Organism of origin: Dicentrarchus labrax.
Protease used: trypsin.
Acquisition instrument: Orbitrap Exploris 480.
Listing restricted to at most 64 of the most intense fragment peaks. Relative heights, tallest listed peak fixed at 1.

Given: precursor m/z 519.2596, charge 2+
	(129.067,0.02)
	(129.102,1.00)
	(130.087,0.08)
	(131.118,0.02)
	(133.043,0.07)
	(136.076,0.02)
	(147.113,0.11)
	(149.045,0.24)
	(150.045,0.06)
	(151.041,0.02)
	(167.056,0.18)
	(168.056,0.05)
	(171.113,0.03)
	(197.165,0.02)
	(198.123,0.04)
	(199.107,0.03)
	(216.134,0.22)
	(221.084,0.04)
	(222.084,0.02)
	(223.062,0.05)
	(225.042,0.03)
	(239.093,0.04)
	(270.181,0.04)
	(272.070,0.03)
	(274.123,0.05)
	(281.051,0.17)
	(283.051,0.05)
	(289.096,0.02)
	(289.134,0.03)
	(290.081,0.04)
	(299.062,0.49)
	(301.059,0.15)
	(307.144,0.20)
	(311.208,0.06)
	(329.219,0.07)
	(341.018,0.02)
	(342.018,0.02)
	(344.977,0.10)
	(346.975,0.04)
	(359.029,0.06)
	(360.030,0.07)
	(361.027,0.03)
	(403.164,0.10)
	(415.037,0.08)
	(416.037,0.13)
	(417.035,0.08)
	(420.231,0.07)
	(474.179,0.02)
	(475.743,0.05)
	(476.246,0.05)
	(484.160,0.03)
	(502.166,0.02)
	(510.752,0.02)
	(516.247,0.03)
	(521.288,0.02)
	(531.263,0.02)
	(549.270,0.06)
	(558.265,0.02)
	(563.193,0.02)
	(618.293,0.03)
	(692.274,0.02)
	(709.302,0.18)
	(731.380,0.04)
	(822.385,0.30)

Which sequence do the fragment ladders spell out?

At charge 2+, a precursor m/z of 519.2596 gives a neutral mass of 1036.505 Da.

y ladder, read from the C-terminal end, beginning with water plus a proton (19.018):
y1 147.113: +128.095 = K
y2 307.144: +160.031 = C(+57.02)
y3 420.231: +113.087 = L/I
y4 549.270: +129.039 = E
y5 709.302: +160.032 = C(+57.02)
y6 822.385: +113.083 = L/I
Remainder from the last y ion to MH+: 215.13 = a gap, perhaps K + S

From the N-terminus, the b series, with one proton (1.007) as its origin:
b2 216.134: +215.127 = a gap, perhaps K + S
b3 329.219: +113.085 = L/I
b5 618.293: +289.074 = a gap, perhaps C(+57.02) + E
b6 731.380: +113.087 = L/I
MH+ minus water minus the last b ion: 288.12 = a gap, perhaps C(+57.02) + K

The steps fix [gap 215.127]LC[+57.0215]ELC[+57.0215]K, where a mass stands for residues that they leave open. L is written for L/I.

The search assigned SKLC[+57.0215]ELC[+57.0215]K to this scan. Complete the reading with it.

215.127 Da is SK, whose residues add up to 215.127.
Total: 1036.505 Da calculated, 1036.505 Da from the precursor.

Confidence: 99%
Ions assigned: 129.102 [y1-H2O] | 130.087 [y1-NH3] | 133.043 [C(cam) immonium] | 147.113 [y1] | 198.123 [b2-H2O] | 199.107 [b2-NH3] | 216.134 [b2] | 289.134 [y2-H2O] | 307.144 [y2] | 311.208 [b3-H2O] | 329.219 [b3] | 403.164 [int LC[+57.0215]E] | 420.231 [y3] | 475.743 [y7++] | 476.246 [y7++ isotope] | 516.247 [int LC[+57.0215]EL] | 531.263 [y4-H2O] | 549.270 [y4] | 563.193 [int C[+57.0215]ELC[+57.0215]] | 618.293 [b5] | 692.274 [y5-NH3] | 709.302 [y5] | 731.380 [b6] | 822.385 [y6]